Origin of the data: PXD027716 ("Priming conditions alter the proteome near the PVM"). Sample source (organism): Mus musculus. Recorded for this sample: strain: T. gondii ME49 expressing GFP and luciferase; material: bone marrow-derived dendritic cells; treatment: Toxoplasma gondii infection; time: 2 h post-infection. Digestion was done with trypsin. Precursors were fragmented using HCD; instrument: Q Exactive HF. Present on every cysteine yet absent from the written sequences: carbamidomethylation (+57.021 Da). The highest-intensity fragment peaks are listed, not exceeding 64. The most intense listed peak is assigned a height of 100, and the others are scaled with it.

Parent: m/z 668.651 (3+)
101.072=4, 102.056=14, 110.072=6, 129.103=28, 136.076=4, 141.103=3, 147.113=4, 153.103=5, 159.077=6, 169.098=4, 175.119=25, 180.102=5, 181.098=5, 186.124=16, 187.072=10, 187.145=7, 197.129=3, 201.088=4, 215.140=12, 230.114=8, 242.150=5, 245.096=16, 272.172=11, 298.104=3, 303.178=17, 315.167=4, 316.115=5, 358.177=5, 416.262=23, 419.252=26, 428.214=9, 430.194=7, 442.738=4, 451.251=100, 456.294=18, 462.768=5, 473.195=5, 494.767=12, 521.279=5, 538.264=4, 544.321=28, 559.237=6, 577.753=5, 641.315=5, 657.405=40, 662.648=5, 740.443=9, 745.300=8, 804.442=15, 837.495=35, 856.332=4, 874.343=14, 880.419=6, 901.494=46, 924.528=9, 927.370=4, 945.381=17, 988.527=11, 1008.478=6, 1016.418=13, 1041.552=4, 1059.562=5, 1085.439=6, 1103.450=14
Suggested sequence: GKEDEGEEAASPM[Oxidation]LQIQR (confidence 99%)
Mods: oxidation on M13 | Cleavages seen: 15 of 17 | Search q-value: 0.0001 | Order taken from the database: G1-K2, G6-E7
What each peak is:
175.12 y1
303.18 y2
416.26 y3
544.32 y4
657.41 y5
804.44 y6
901.49 y7
451.25 y7++
988.53 y8
494.77 y8++
1059.56 y9
186.12 b2
315.17 b3
430.19 b4
559.24 b5
745.30 b7
874.34 b8
945.38 b9
473.20 b9++
1016.42 b10
1103.45 b11
740.44 y6-CH4SO
837.50 y7-CH4SO
419.25 y7-CH4SO++
442.74 y7-NH3++
924.53 y8-CH4SO
462.77 y8-CH4SO++
1041.55 y9-H2O
521.28 y9-H2O++
169.10 b2-NH3
856.33 b8-H2O
927.37 b9-H2O
1085.44 b11-H2O
662.65 prec-H2O+++
159.08 internal AS
187.07 internal EG
201.09 internal EA
230.11 internal AAS
242.15 internal LQ
245.10 internal PM[Oxidation]
298.10 internal EGE-H2O
316.12 internal EGE
358.18 internal PM[Oxidation]L
101.07 immonium Q
102.06 immonium E